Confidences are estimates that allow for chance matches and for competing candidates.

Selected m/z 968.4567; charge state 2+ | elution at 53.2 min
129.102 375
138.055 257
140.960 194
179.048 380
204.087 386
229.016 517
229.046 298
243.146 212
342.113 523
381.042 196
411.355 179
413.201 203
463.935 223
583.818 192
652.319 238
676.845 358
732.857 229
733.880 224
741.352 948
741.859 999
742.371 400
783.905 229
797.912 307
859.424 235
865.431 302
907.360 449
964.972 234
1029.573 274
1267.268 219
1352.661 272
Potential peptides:
* KNLDSTTVAVHGEEIYC(+57.02) (90%)
Molecular formula: C82H130N22O30S
Theoretical neutral mass: 1934.9044 Da
Bond coverage: 7 of 16
Neutral mass: 1934.899 Da
Peak identities: {"y1": 179.048, "b2": 243.146, "y2": 342.113, "b11²⁺": 583.818, "b13²⁺": 676.845, "b14-NH3²⁺": 732.857, "b14²⁺": 741.352, "b14²⁺ M+1": 741.859, "b7-H2O": 742.371, "b15²⁺": 797.912, "y7": 907.360, "b10": 1029.573, "b13": 1352.661}

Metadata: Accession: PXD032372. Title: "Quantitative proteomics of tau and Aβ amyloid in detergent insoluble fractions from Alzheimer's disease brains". The sample is from Homo sapiens. Sample conditions: material: frontal cortex; clinical group: Alzheimer's disease. The sample was digested using Lys-N. These are HCD spectra acquired on Orbitrap Eclipse.